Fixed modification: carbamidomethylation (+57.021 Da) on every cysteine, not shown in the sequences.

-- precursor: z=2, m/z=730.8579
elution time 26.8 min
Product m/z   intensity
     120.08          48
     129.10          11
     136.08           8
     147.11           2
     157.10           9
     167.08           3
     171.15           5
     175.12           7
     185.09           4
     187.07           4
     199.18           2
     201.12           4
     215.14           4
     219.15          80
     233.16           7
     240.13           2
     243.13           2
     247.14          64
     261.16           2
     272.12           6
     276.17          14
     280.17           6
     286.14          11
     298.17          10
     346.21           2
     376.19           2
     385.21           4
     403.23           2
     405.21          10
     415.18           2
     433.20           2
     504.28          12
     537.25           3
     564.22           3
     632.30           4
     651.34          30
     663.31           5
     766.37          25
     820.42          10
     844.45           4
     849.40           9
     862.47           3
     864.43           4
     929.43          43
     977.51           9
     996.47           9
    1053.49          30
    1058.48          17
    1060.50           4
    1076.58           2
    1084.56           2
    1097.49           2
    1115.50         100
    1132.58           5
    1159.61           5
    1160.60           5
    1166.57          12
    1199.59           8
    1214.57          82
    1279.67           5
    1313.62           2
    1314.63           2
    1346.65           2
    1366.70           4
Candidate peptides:
1. FVVGEYDFVETR: 99%
Modified residues: none | Monoisotopic mass: 1459.6983 Da | Intensity explained: 74%
Assignments: 175.12 -> y1+, 276.17 -> y2+, 405.21 -> y3+, 504.28 -> y4+, 651.34 -> y5+, 766.37 -> y6+, 929.43 -> y7+, 1058.48 -> y8+, 1115.50 -> y9+, 1214.57 -> y10+, 1313.62 -> y11+, 247.14 -> b2+, 346.21 -> b3+, 403.23 -> b4+, 1097.49 -> y9-H2O+, 219.15 -> a2+, 129.10 -> internal VG-CO, 157.10 -> internal VG, 187.07 -> internal GE, 286.14 -> internal VGE, 376.19 -> internal FVE, 385.21 -> internal VVGE, 120.08 -> imm(F), 136.08 -> imm(Y), 1314.63 -> y11+ isotope

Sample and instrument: The sample is from Homo sapiens. The sample: run type: fraction series; strain: HEK293; material: cells; fraction: 06. Which fragmentation method? HCD.